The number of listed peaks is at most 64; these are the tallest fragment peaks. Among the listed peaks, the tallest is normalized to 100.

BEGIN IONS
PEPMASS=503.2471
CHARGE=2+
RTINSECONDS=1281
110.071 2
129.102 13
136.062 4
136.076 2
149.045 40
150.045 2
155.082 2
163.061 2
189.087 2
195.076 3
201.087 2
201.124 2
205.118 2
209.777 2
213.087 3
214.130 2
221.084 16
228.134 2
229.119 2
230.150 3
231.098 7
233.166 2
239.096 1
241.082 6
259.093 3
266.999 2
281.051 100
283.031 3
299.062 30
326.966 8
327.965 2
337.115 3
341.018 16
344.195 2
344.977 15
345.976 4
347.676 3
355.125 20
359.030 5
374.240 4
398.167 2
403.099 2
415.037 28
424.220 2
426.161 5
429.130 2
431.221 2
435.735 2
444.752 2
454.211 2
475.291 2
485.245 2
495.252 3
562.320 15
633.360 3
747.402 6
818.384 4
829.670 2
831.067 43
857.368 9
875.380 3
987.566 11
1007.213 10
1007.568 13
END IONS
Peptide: EENASTKNL, 99%
Mods: none | Chemical formula: C40H68N12O18 | Calculated monoisotopic mass: 1004.4775 Da | Mass error: +2.2 ppm | Explained intensity: 16% | Residues whose order the peaks leave open: K7-L9
Peak annotations: 355.125 = b3-H2O; 562.320 = y5; 857.368 = b8-NH3; 231.098 = a2; 747.402 = y7; 241.082 = b2-H2O; 426.161 = b4-H2O; 374.240 = y3; 259.093 = b2; 633.360 = y6; 475.291 = y4; 229.119 = y2-NH3; 228.134 = y2-H2O

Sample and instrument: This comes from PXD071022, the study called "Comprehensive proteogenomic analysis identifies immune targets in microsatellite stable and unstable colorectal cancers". Taxonomy: Homo sapiens. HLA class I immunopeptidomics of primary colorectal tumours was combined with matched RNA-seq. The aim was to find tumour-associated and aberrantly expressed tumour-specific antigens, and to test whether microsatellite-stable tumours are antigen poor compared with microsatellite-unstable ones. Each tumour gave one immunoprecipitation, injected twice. The sample: material: primary tumor tissue (colon); clinical group: colorectal signet ring cell carcinoma; extract: HLA class I peptides (W6/32 immunoprecipitation). Protease digestion: not performed. Acquired on Orbitrap Ascend.